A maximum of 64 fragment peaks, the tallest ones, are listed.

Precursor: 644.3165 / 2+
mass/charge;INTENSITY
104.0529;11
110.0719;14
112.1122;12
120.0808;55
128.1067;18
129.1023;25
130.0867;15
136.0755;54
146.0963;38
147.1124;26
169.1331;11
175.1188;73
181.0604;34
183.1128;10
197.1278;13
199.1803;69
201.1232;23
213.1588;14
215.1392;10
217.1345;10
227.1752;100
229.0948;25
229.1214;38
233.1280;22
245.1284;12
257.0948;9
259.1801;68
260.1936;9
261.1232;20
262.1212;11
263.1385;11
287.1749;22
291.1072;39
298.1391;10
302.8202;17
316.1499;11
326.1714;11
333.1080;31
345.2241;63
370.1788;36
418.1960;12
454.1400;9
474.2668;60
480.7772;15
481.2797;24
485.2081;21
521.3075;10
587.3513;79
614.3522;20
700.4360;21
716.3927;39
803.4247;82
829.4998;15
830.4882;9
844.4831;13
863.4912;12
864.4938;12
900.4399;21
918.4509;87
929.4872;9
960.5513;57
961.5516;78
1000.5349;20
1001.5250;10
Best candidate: C[Pyro-carbamidomethyl]ILDSELEGIR
Assignment confidence: 0.75
Observed mass: 1286.618 Da
Labelled peaks: 175.1188 is y1, 345.2241 is y3, 474.2668 is y4, 587.3513 is y5, 716.3927 is y6, 803.4247 is y7, 918.4509 is y8, 257.0948 is b2, 370.1788 is b3, 485.2081 is b4, 900.4399 is y8-H2O, 298.1391 is int. LDS-H2O, 316.1499 is int. LDS

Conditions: The biological material was derived from Mus musculus. Sample conditions: strain: C57BL/6; material: jejunum enterocytes. Protease for the digest: trypsin. The spectra were recorded with HCD fragmentation.